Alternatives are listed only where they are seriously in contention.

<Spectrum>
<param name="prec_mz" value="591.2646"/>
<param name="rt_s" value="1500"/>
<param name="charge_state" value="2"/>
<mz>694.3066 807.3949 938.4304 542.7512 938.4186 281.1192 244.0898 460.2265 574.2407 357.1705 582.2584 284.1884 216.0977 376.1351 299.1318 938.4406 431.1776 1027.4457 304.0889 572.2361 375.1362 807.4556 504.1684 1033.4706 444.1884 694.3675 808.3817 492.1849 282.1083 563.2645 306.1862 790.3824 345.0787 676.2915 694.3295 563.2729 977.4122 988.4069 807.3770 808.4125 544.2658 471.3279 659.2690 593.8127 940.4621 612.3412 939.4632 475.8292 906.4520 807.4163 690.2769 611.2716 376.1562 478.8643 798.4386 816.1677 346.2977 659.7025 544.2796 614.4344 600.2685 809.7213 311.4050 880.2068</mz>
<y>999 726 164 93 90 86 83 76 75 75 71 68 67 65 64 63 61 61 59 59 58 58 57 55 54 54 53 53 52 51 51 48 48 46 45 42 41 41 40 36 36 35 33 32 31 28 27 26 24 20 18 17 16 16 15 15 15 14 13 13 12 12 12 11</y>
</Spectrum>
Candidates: {"GDAMIMEETGK": "probable"}
Chemical formula: C47H80N12O19S2; Calculated monoisotopic mass: 1180.5104 Da; Precursor error: +3.6 ppm; Intensity explained: 49%; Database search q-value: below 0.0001; Protein match: Proliferation-associated protein 2G4 (PA2G4, Q9UQ80); Protein positions: 52-62; Taxon: Homo sapiens; Residues whose order the peaks leave open: G1-A3, E7-K11
Fragment matches:
- y5+, 563.2645
- y6+, 694.3066
- y7+, 807.3949
- y8+, 938.4304
- b3+, 244.0898
- b4+, 375.1362
- y6-H2O+, 676.2915
- a3+, 216.0977
- precursor-H2O++, 582.2584

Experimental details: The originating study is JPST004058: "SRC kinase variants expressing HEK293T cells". The material is from Homo sapiens. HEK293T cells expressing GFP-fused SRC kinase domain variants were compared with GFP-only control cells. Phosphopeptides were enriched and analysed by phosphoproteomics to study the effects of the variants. Conditions of this sample: strain: HEK293T; material: cell lysate; extract: TiO2 phosphopeptide enrichment. enzyme=trypsin.